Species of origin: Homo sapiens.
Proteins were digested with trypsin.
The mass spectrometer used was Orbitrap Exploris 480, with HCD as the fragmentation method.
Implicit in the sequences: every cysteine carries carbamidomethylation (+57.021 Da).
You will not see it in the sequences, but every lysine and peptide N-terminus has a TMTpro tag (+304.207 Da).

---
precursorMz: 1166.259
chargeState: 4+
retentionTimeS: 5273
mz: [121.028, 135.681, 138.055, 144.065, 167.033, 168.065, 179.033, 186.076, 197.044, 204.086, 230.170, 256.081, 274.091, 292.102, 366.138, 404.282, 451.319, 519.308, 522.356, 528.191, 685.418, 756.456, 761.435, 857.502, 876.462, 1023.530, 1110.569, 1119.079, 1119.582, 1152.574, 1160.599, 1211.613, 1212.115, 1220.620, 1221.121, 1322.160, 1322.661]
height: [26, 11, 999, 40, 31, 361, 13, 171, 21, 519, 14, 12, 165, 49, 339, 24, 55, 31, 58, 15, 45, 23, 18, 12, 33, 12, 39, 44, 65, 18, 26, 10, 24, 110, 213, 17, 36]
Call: VDLEDFENNTAYAK, glycosylated (about 2425 Da of glycan, composition uncertain) (90%)
Precursor neutral mass: 4661.007 Da
Peak assignments:
138.055: oxonium HexNAc fragment
144.065: oxonium HexNAc fragment
168.065: oxonium HexNAc-2H2O
186.076: oxonium HexNAc-H2O
204.086: oxonium HexNAc
274.091: oxonium NeuAc-H2O
292.102: oxonium NeuAc
366.138: oxonium HexHexNAc
404.282: b(1)
451.319: y(1)
519.308: b(2)
522.356: y(2)
528.191: oxonium Hex2HexNAc
685.418: y(3)
756.456: y(4)
761.435: b(4)
857.502: y(5)
876.462: b(5)
1023.530: b(6)
1119.079: Y0^2
1119.582: Y0^2 isotope
1152.574: b(7)
1220.620: Y1^2
1221.121: Y1^2 isotope
1322.160: Y2^2
1322.661: Y2^2 isotope